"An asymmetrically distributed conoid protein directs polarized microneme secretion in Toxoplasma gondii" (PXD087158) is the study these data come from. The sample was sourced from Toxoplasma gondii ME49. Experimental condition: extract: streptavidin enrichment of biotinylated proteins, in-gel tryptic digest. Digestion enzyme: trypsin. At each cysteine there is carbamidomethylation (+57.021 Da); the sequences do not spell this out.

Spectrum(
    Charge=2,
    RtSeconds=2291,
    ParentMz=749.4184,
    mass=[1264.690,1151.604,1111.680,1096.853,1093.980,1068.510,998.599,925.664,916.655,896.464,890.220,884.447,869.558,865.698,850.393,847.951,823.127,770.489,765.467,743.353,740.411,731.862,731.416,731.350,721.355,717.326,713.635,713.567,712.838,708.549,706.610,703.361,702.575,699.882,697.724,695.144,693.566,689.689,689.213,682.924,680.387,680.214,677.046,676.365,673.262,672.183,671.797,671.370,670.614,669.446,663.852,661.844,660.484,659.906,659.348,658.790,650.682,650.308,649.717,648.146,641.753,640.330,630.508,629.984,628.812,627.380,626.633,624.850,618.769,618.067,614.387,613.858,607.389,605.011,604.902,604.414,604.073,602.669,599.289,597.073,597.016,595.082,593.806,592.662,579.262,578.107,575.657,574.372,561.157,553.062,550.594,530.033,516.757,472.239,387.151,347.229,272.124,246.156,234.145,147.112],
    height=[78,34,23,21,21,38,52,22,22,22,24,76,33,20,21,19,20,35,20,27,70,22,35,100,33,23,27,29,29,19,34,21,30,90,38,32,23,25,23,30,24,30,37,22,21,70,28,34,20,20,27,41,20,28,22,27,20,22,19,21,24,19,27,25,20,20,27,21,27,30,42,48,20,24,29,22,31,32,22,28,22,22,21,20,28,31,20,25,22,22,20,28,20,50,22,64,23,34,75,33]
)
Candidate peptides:
#1 VGDDIEVRPGIISK: 0.99
Modifications: none
Molecular formula: C65H112N18O22
Precursor error: +1.6 ppm
Backbone bonds with an ion: 11 of 13
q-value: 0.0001
Species: Toxoplasma gondii
Marked peaks: 699.882 -> y13^2+; 1264.690 -> b12; 884.447 -> b8; 234.145 -> y2; 740.411 -> parent-H2O^2+; 347.229 -> y3; 998.599 -> y9; 613.858 -> y11^2+; 614.387 -> y6; 770.489 -> y7; 1151.604 -> b11; 671.370 -> y12^2+; 147.112 -> y1; 869.558 -> y8; 272.124 -> b3; 1111.680 -> y10; 387.151 -> b4; 676.365 -> b13^2+